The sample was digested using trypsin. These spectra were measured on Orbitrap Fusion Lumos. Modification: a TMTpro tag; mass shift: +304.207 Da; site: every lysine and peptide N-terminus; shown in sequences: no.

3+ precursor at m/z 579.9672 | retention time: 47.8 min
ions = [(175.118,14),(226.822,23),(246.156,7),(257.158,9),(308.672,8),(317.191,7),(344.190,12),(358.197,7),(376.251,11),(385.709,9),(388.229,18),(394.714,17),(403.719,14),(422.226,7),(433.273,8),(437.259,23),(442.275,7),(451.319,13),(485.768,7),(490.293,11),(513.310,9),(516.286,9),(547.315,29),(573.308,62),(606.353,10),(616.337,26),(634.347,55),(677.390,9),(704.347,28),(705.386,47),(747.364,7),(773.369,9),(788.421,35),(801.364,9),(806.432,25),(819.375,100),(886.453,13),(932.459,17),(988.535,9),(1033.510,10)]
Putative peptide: AGGGSATLS(fo)MGQAAAR
Estimated confidence: highly likely
PTMs: formylation on S9; Formula: C64[13C]7H121N21[15N]2O25S; Explained intensity: 73%; Neutral mass: 1736.880 Da
Marked peaks: y1 175.118, y2 246.156, y3 317.191, y4 388.229, y5 516.286, y6 573.308, y7 704.347, y8 819.375, y9 932.459, y10 1033.510, b1 376.251, b2 433.273, b3 490.293, b4 547.315, b5 634.347, b6 705.386, b7 806.432, y8-H2O 801.364, b5-H2O 616.337, b7-H2O 788.421, a5 606.353, a6 677.390